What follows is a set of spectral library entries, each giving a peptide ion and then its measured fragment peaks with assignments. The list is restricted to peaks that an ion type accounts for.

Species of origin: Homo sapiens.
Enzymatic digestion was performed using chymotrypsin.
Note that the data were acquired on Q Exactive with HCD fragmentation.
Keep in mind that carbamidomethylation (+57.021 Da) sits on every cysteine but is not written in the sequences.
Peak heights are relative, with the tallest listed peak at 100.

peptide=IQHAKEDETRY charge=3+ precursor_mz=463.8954
136.076 : 73% [imm Y],
182.081 : 53% [y1],
242.150 : 17% [b2],
383.517 : 17% [y9^3],
439.232 : 31% [y3],
574.770 : 100% [y9^2],
629.791 : 44% [y10-H2O^2],
630.288 : 73% [y10-NH3^2],
683.298 : 25% [y5],
812.341 : 31% [y6],
940.435 : 49% [y7],
1011.474 : 29% [y8]
Est. probability: 99%

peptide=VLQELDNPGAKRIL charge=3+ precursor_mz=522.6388
132.102 : 6% [y1],
185.165 : 100% [a2],
200.139 : 9% [internal AK],
201.123 : 7% [internal LD-CO],
213.160 : 32% [b2],
229.119 : 5% [internal LD],
230.113 : 10% [internal QE-CO],
240.098 : 7% [internal QE-H2O],
242.150 : 12% [internal LQ],
258.108 : 15% [internal QE],
341.218 : 15% [b3],
371.190 : 8% [internal LQE],
377.750 : 35% [y7^2],
401.287 : 10% [y3],
426.259 : 6% [y8-NH3^2],
434.771 : 26% [y8^2],
492.285 : 32% [y9^2],
529.379 : 8% [y4],
548.827 : 32% [y10^2],
600.418 : 7% [y5],
604.340 : 18% [y11-H2O^2],
613.348 : 39% [y11^2],
657.440 : 13% [y6],
668.372 : 37% [y12-H2O^2],
668.866 : 73% [y12-NH3^2],
677.378 : 32% [y12^2],
733.920 : 11% [y13^2],
754.492 : 59% [y7],
868.535 : 21% [y8],
966.542 : 5% [y9-NH3],
983.562 : 18% [y9],
1096.641 : 13% [y10]
Est. probability: 99%

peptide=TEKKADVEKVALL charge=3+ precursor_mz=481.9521
132.102 : 100% [y1],
203.102 : 59% [a2],
231.097 : 33% [b2],
245.186 : 27% [y2],
337.179 : 19% [b6^2],
412.293 : 12% [internal KVAL],
443.261 : 9% [internal KKAD],
515.283 : 18% [b9^2],
555.811 : 16% [b10-H2O^2],
558.325 : 9% [b5],
564.817 : 24% [b10^2],
600.335 : 57% [b11^2],
607.378 : 27% [y11^2],
656.877 : 36% [b12^2],
672.430 : 16% [y6],
673.344 : 13% [b6],
901.462 : 14% [b8],
1029.551 : 8% [b9]
Est. probability: 99%

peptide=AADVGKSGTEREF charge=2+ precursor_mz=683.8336
143.082 : 15% [b2],
186.124 : 26% [internal GK],
187.108 : 14% [internal DV-CO],
215.103 : 3% [internal DV],
258.108 : 94% [b3],
277.119 : 2% [y2-H2O],
285.192 : 5% [internal VGK],
286.139 : 3% [internal ADV],
329.182 : 28% [a4],
343.161 : 4% [internal ADVG],
357.176 : 11% [b4],
372.224 : 2% [internal VGKS],
386.204 : 4% [a5],
396.187 : 2% [b5-H2O],
414.198 : 10% [b5],
451.229 : 9% [y3],
477.238 : 10% [y8^2],
496.742 : 3% [y9-H2O^2],
505.749 : 22% [y9^2],
536.773 : 6% [b11^2],
542.296 : 4% [b6],
546.278 : 4% [y10-H2O^2],
555.283 : 45% [y10^2],
580.270 : 4% [y4],
601.293 : 8% [b12^2],
603.791 : 2% [y11-H2O^2],
604.288 : 2% [y11-NH3^2],
612.796 : 24% [y11^2],
629.326 : 7% [b7],
648.315 : 12% [y12^2],
674.827 : 12% [precursor-H2O^2],
681.317 : 5% [y5],
738.341 : 34% [y6],
807.364 : 5% [y7-H2O],
825.373 : 100% [y7],
953.468 : 23% [y8],
992.480 : 3% [y9-H2O],
993.465 : 5% [y9-NH3],
1010.489 : 97% [y9],
1109.558 : 10% [y10],
1224.583 : 9% [y11]
Est. probability: 99%

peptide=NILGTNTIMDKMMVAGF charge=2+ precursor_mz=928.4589
120.081 : 12% [imm F],
166.086 : 29% [y1],
171.113 : 7% [internal LG],
200.139 : 100% [a2],
216.098 : 4% [internal TN],
223.108 : 26% [y2],
228.134 : 80% [b2],
244.129 : 4% [internal DK],
294.145 : 14% [y3],
323.207 : 4% [b3-H2O],
341.218 : 27% [b3],
374.167 : 5% [internal GTNT],
375.168 : 5% [internal MDK],
386.204 : 4% [internal LGTN],
393.214 : 5% [y4],
398.240 : 6% [b4],
499.287 : 4% [b5],
506.209 : 4% [internal MDKM],
696.364 : 5% [b7-H2O],
714.375 : 5% [b7],
783.388 : 6% [y7],
810.442 : 4% [b8-NH3],
898.417 : 7% [y8],
1029.456 : 15% [y9],
1073.532 : 4% [b10],
1142.540 : 6% [y10],
1201.618 : 4% [b11],
1243.591 : 4% [y11],
1332.663 : 8% [b12],
1357.634 : 4% [y12],
1463.706 : 9% [b13],
1498.684 : 3% [y14-NH3],
1515.699 : 11% [y14],
1628.792 : 5% [y15]
Est. probability: 99%